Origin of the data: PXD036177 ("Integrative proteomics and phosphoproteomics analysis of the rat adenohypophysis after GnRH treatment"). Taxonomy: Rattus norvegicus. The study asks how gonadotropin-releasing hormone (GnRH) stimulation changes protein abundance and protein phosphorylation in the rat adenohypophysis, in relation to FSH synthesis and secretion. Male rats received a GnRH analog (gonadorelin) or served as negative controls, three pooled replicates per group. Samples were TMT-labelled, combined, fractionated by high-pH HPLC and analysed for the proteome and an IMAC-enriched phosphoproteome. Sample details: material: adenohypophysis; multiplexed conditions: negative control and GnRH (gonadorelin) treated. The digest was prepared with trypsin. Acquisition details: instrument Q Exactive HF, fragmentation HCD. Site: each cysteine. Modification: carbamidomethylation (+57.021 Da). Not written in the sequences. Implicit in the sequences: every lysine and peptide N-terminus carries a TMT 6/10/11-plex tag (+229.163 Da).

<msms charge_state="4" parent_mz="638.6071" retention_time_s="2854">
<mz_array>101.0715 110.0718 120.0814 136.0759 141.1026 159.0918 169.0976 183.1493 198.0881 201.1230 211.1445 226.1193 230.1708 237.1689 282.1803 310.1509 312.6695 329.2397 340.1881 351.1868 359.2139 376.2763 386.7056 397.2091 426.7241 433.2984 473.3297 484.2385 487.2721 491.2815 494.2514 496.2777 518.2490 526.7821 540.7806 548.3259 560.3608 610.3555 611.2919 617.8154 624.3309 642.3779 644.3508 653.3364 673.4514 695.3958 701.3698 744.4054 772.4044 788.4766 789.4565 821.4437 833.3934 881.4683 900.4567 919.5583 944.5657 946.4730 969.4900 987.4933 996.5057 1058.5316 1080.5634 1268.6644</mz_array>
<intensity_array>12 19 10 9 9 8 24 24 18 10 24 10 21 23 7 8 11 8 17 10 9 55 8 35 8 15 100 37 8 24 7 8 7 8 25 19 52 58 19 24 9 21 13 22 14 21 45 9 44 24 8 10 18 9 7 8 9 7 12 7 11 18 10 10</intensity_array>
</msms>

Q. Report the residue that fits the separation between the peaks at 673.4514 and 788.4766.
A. The residue mass of aspartate (D) is 115.0269, which matches the gap of 115.0252.

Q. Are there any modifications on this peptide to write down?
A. Yep: deamidation on N4.

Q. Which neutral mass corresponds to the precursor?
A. Multiplying (m/z − 1.00728) by 4 gives a neutral mass of 2550.399 Da.

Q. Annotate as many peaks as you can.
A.
y1: 376.2763
y2: 473.3297
y2^2+: 237.1689
y3: 560.3608
y4: 673.4514
y5: 788.4766
y7: 944.5657
y10^2+: 642.3779
b1: 329.2397
b4: 644.3508
b5: 701.3698
b6: 772.4044
b7: 900.4567
b8: 987.4933
b9: 1058.5316
b11: 1268.6644
b8-18: 969.4900
internal-APL: 282.1803
internal-PLE: 340.1881
internal-PLEG: 397.2091
internal-PLEGV: 496.2777
immonium Q: 101.0715
tag ion: 230.1708

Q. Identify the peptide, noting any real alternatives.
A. VAEN(deam)GAQSAPLPLEGVDISPK
Confidence in the match: high

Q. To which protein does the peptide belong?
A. Peptidyl-prolyl cis-trans isomerase FKBP4 (Fkbp4, Q9QVC8), residues 8 to 28.

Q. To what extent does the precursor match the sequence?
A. Theoretical m/z 638.6059; mass error +1.8 ppm.